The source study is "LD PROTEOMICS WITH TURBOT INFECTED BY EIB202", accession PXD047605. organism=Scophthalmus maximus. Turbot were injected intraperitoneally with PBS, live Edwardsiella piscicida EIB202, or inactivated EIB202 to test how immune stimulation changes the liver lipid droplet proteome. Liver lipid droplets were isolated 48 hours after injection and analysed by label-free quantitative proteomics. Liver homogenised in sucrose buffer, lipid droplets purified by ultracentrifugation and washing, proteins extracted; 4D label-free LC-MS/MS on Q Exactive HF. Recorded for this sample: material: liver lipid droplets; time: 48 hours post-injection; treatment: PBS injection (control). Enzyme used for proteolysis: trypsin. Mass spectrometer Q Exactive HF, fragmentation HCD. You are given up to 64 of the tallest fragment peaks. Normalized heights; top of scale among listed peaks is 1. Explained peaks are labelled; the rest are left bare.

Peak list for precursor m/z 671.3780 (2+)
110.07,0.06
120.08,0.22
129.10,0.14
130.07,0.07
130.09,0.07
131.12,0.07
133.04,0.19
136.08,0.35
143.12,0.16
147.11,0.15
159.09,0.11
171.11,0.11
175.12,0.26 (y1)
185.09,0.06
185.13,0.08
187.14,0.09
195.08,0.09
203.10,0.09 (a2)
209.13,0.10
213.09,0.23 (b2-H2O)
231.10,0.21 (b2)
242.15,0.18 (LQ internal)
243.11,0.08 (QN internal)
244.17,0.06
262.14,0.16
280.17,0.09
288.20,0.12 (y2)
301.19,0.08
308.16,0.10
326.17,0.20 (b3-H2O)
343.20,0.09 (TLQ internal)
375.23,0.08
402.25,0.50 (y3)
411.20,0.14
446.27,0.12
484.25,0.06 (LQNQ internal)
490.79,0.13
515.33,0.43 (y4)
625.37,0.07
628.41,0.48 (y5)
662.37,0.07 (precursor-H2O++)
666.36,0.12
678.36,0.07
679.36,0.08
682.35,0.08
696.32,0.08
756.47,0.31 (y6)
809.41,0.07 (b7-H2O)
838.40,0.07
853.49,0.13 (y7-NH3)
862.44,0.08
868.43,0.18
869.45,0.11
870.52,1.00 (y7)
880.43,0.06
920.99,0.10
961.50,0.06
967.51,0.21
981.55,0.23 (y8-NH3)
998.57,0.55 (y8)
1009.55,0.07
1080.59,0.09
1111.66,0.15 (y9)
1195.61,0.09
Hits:
  ETLQNQLINIR	firm
Modified residues: none; Chemical formula: C57H100N18O19; Calculated monoisotopic mass: 1340.7412 Da; Intensity explained: 54%; Cleavages seen: 9 of 10; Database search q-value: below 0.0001; Order not shown by the fragments: E1-T2